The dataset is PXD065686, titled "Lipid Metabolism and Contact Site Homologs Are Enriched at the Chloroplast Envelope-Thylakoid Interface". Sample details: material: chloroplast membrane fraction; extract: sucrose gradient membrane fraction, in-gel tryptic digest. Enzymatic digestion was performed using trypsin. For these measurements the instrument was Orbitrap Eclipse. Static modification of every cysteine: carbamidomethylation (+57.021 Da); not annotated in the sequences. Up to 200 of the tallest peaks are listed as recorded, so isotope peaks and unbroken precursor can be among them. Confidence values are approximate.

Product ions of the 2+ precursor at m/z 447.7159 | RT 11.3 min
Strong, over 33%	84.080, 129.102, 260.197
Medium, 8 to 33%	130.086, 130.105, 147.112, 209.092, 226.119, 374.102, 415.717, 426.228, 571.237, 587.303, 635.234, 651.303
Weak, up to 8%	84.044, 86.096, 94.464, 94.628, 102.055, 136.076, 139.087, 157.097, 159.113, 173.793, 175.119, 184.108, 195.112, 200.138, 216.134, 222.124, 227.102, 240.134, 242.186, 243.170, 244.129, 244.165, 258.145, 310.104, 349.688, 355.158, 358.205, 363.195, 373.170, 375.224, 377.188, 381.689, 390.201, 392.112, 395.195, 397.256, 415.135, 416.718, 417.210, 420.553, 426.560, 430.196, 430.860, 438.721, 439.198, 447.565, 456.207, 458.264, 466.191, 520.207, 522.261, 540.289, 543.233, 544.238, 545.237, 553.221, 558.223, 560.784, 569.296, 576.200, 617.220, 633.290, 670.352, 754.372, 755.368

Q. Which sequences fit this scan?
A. DKEM(+15.99)DLK
Conf.: confident

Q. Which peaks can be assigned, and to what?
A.
  84.044 Imm-E-H2O
  84.080 Imm-K-NH3
  86.096 Imm-L/I
  102.055 Imm-E
  129.102 y1-H2O
  130.086 y1-NH3
  130.105 y1-H2O isotope
  147.112 y1
  216.134 a2
  226.119 b2-H2O
  227.102 b2-NH3
  242.186 y2-H2O
  243.170 y2-NH3
  244.129 b2
  260.197 y2
  355.158 b3-H2O
  358.205 y6-CH4SO 2+
  373.170 b3
  374.102 internal EM(+15.99)D-H2O
  375.224 y3
  381.689 y6-NH3 2+
  390.201 y6 2+
  392.112 internal EM(+15.99)D
  415.717 prec-CH4SO 2+
  439.198 prec-NH3 2+
  456.207 b4-CH4SO
  458.264 y4-CH4SO
  520.207 b4
  522.261 y4
  571.237 b5-CH4SO
  587.303 y5-CH4SO
  617.220 b5-H2O
  633.290 y5-H2O
  635.234 b5
  651.303 y5

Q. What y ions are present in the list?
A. y1, y2, y3, y4, y5 and y6.